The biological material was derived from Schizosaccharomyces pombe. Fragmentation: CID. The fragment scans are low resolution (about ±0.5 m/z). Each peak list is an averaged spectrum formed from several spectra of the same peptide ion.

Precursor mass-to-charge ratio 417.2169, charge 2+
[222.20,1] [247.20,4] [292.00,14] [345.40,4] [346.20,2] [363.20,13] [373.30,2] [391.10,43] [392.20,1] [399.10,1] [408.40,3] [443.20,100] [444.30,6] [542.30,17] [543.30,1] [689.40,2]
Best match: SGFVPGNR - confident, 99%
PTMs: none; Molecular formula: C36H56N12O11; Explained intensity: 95%; Bonds covered: 4 of 7; Protein match: Fatty acid synthase subunit alpha (fas2, Q10289); Residues: 1561-1568; Taxon: Schizosaccharomyces pombe; Order taken from the database: S1-G2, G6-R8
Fragment assignments: y(4) = 443.20; b(4) = 391.10; y(5) = 542.30; b(3) = 292.00; a(4) = 363.20; y(4) iso1 = 444.30; y(6)(2+) = 345.40; precursor-H2O(2+) = 408.40; y(3) = 346.20; y(5) iso1 = 543.30; b(4) iso1 = 392.20